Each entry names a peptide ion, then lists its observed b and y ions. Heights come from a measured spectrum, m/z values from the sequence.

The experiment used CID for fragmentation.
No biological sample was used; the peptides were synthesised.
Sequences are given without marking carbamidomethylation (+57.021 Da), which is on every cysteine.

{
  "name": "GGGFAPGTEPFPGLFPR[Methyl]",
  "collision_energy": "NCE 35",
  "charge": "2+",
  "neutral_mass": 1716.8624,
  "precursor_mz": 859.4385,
  "mz": [286.187, 390.177, 433.256, 645.299, 664.854, 700.414, 774.342, 944.535, 1018.463, 1073.578, 1174.625, 1231.647, 1285.621, 1328.700, 1432.690],
  "i": [1, 4, 3, 2, 100, 23, 14, 40, 5, 9, 2, 3, 3, 34, 2],
  "label": ["y2", "b5", "y3", "b8", "y12++", "y6", "b9", "y8", "b11", "y9", "y10", "y11", "b14", "y12", "b15"]
}

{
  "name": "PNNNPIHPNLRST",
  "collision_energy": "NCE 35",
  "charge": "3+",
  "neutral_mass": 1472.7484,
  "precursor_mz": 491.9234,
  "mz": [212.103, 326.146, 344.193, 363.199, 394.196, 412.722, 440.189, 442.722, 469.264, 476.283, 517.791, 537.242, 556.286, 574.812, 590.326, 631.834, 634.336, 650.326, 677.852, 687.378, 688.855, 787.385, 824.437, 937.521, 1034.574],
  "i": [17, 8, 75, 2, 43, 38, 14, 6, 5, 7, 47, 5, 1, 32, 8, 100, 6, 21, 19, 88, 89, 22, 17, 1, 2],
  "label": ["b2", "b3", "y6++", "y3", "b7++", "y7++", "b4", "b8++", "y8++", "y4", "y9++", "b5", "b10++", "y10++", "y5", "y11++", "b11++", "b6", "b12++", "y6", "y12++", "b7", "y7", "y8", "y9"]
}

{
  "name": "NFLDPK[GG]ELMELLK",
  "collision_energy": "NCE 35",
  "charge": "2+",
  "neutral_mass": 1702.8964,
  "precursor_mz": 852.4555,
  "mz": [260.197, 262.119, 373.281, 373.728, 375.203, 438.249, 490.230, 502.324, 559.318, 587.282, 607.844, 633.364, 665.358, 666.319, 721.900, 746.448, 779.403, 795.434, 829.420, 875.491, 958.463, 1071.547, 1117.629, 1202.587, 1214.681, 1329.708, 1331.630, 1442.792, 1444.714, 1557.798],
  "i": [1, 7, 5, 1, 16, 1, 12, 4, 1, 1, 100, 8, 17, 2, 29, 9, 5, 24, 8, 7, 3, 5, 2, 3, 80, 54, 4, 11, 2, 3],
  "label": ["y2", "b2", "y3", "y6++", "b3", "y7++", "b4", "y4", "y8++", "b5", "y9++", "y5", "y10++", "b10++", "y11++", "y6", "b12++", "y12++", "b6", "y7", "b7", "b8", "y8", "b9", "y9", "y10", "b10", "y11", "b11", "b12"]
}

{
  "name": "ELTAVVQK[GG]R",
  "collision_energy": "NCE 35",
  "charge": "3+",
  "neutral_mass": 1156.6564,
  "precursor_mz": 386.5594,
  "mz": [175.119, 209.132, 273.161, 322.696, 372.230, 407.748, 417.257, 458.272, 545.315],
  "i": [1, 3, 13, 100, 40, 17, 1, 16, 2],
  "label": ["y1", "y2++", "y3++", "y4++", "y5++", "y6++", "y2", "y7++", "y3"]
}

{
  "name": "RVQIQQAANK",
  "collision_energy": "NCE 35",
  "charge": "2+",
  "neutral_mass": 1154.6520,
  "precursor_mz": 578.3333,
  "mz": [256.177, 261.156, 313.193, 332.193, 377.222, 384.235, 386.719, 403.230, 412.741, 448.259, 450.749, 497.319, 500.283, 505.281, 531.289, 625.378, 659.347, 753.437, 772.431, 824.474, 895.511, 999.558, 1009.554],
  "i": [2, 33, 3, 19, 19, 14, 3, 17, 36, 5, 3, 31, 3, 3, 5, 36, 3, 36, 5, 52, 100, 7, 36],
  "label": ["b2", "y2", "b5++", "y3", "b6++", "b3", "y7++", "y4", "b7++", "b8++", "y8++", "b4", "y9++", "b9++", "y5", "b5", "y6", "b6", "y7", "b7", "b8", "y9", "b9"]
}

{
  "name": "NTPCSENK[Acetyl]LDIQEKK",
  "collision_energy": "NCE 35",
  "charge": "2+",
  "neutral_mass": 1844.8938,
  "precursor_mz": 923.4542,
  "mz": [275.208, 532.309, 645.393, 760.420, 767.383, 815.909, 866.433, 873.504, 973.404, 1043.609, 1086.488, 1157.652, 1201.515, 1286.695, 1314.599, 1373.727, 1442.658, 1571.701, 1630.811],
  "i": [1, 3, 12, 7, 1, 100, 7, 5, 1, 3, 2, 6, 6, 1, 2, 5, 1, 2, 4],
  "label": ["y2", "y4", "y5", "y6", "y12++", "y13++", "y14++", "y7", "b8", "y8", "b9", "y9", "b10", "y10", "b11", "y11", "b12", "b13", "y13"]
}

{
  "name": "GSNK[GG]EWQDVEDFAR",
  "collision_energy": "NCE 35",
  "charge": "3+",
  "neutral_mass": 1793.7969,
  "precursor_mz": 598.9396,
  "mz": [175.119, 246.156, 315.646, 319.151, 368.685, 393.224, 408.685, 426.198, 472.715, 490.228, 501.242, 508.251, 530.228, 579.762, 583.267, 630.284, 637.294, 644.284, 647.789, 701.797, 736.362, 768.857, 775.331, 810.850, 816.363, 825.879, 851.389, 944.422, 979.448, 1059.449, 1158.517],
  "i": [1, 4, 4, 2, 8, 12, 8, 5, 24, 18, 17, 38, 26, 75, 27, 21, 100, 12, 8, 5, 20, 9, 4, 2, 15, 10, 43, 5, 3, 4, 1],
  "label": ["y1", "y2", "b5++", "y5++", "y6++", "y3", "b6++", "y7++", "b7++", "y8++", "b4", "y4", "b8++", "b9++", "y9++", "b5", "y5", "b10++", "y10++", "b11++", "y6", "y11++", "b12++", "b13++", "b6", "y12++", "y7", "b7", "y8", "b8", "b9"]
}

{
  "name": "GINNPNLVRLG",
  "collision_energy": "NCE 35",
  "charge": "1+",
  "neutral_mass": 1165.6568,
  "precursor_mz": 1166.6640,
  "mz": [345.224, 399.199, 444.293, 496.251, 557.377, 610.294, 671.420, 723.378, 768.473, 822.447, 882.516, 978.548, 996.559, 1091.632, 1109.643],
  "i": [2, 2, 3, 3, 12, 3, 4, 10, 77, 20, 32, 100, 13, 41, 9],
  "label": ["y3", "b4", "y4", "b5", "y5", "b6", "y6", "b7", "y7", "b8", "y8", "b9", "y9", "b10", "y10"]
}

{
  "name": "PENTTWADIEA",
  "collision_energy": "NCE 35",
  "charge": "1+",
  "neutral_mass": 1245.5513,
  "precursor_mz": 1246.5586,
  "mz": [442.193, 543.241, 704.325, 729.320, 800.357, 805.373, 906.420, 915.384, 1020.463, 1028.468, 1157.511],
  "i": [8, 5, 9, 24, 18, 5, 2, 94, 2, 79, 100],
  "label": ["b4", "b5", "y6", "b6", "b7", "y7", "y8", "b8", "y9", "b9", "b10"]
}

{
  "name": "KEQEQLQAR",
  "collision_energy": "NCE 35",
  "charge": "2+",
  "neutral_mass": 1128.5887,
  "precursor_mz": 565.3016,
  "mz": [175.119, 246.156, 258.145, 322.156, 372.704, 374.215, 386.203, 436.733, 442.727, 478.246, 487.299, 501.254, 515.246, 615.357, 643.305, 744.400, 756.389, 872.458, 884.447, 955.484, 1001.501],
  "i": [12, 15, 12, 2, 5, 30, 10, 8, 5, 10, 45, 20, 20, 55, 10, 38, 15, 100, 8, 12, 100],
  "label": ["y1", "y2", "b2", "b5++", "y6++", "y3", "b3", "y7++", "b7++", "b8++", "y4", "y8++", "b4", "y5", "b5", "y6", "b6", "y7", "b7", "b8", "y8"]
}

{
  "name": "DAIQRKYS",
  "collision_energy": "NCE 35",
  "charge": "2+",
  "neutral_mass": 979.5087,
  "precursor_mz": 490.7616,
  "mz": [187.071, 269.113, 341.188, 356.709, 397.730, 428.214, 433.248, 438.240, 553.309, 681.368, 712.410, 794.452],
  "i": [6, 18, 4, 9, 53, 4, 100, 78, 4, 21, 26, 4],
  "label": ["b2", "y2", "y5++", "b6++", "y6++", "b4", "y7++", "b7++", "y4", "y5", "b6", "y6"]
}

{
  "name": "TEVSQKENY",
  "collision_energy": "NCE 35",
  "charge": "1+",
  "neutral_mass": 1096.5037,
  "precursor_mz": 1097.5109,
  "mz": [330.166, 417.198, 425.167, 545.257, 553.262, 673.352, 681.320, 768.352, 802.394, 867.421, 916.437, 996.463],
  "i": [5, 4, 2, 20, 51, 21, 13, 46, 100, 48, 98, 2],
  "label": ["b3", "b4", "y3", "b5", "y4", "b6", "y5", "y6", "b7", "y7", "b8", "y8"]
}

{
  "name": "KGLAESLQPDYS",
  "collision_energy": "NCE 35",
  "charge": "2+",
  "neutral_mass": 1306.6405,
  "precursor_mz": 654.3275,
  "mz": [269.113, 462.761, 481.193, 499.287, 520.275, 586.320, 601.806, 609.251, 699.404, 809.368, 827.462, 1009.447, 1039.542],
  "i": [4, 8, 70, 4, 4, 1, 88, 5, 8, 4, 100, 1, 12],
  "label": ["y2", "b9++", "y4", "b5", "b10++", "b6", "b11++", "y5", "b7", "y7", "b8", "y9", "b10"]
}

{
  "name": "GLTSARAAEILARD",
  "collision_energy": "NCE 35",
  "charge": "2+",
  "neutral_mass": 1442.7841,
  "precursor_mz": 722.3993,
  "mz": [272.160, 290.146, 359.193, 361.183, 394.219, 429.738, 430.230, 474.267, 485.769, 507.788, 542.311, 543.307, 577.830, 586.331, 587.351, 637.347, 655.881, 657.368, 693.889, 716.394, 728.405, 787.431, 857.448, 858.468, 970.532, 1014.569, 1083.616, 1085.606, 1154.653, 1172.638],
  "i": [2, 3, 2, 5, 2, 2, 2, 7, 4, 3, 3, 7, 6, 14, 50, 8, 100, 16, 19, 3, 4, 18, 54, 51, 29, 2, 21, 2, 16, 6],
  "label": ["b3", "y2", "b4", "y3", "y7++", "y8++", "b5", "y4", "b10++", "y9++", "b11++", "y10++", "b12++", "b6", "y5", "y12++", "b13++", "b7", "y13++", "y6", "b8", "y7", "b9", "y8", "b10", "y9", "b11", "y10", "b12", "y11"]
}